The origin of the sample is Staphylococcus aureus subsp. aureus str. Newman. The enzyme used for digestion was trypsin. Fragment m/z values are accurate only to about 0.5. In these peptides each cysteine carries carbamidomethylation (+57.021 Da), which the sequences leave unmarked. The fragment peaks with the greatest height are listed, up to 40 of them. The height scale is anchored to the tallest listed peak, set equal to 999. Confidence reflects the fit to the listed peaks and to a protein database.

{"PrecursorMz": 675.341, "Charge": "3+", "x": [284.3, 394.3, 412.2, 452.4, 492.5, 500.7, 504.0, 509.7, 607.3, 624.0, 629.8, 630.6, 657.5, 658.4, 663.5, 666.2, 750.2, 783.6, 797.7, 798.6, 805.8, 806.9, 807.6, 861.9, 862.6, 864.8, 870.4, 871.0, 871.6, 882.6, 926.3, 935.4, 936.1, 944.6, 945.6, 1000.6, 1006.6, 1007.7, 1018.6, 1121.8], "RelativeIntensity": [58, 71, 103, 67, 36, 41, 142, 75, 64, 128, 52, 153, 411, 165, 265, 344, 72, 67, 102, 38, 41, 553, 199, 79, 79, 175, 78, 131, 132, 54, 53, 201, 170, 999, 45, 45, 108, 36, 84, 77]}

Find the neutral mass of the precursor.
Applying (m/z − 1.00728) × 3 yields 2023.001 Da.

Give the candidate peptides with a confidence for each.
K[+8.0142]CDIR[+10.0083]PDDSK[+8.0142]EQLEEK[+8.0142]
Confidence in the match: 99%
Alternatives: n/a

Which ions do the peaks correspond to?
284.3	y2
394.3	b3-H2O
412.2	b3
452.4	b7 2+
504.0	y8 2+
509.7	b8 2+
624.0	b15 3+ or y15-H2O 3+
663.5	a5
750.2	b12 2+
783.6	y6
797.7	b13-H2O 2+
806.9	b13 2+ or y13 2+
864.8	y14 2+
871.0	b14 2+
935.4	b15 2+ or y15-H2O 2+
944.6	y15 2+
1000.6	b8-H2O
1006.6	y8
1007.7	y8 M+1
1018.6	b8
1121.8	y9

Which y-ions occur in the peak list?
y2, y6, y8, y9, y14 and y15.

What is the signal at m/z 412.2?
m/z: 412.2 | Ion: b3 | Description: the first 3 residues (KCD), charge 1+

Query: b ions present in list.
b3, b7, b8, b12 and b14.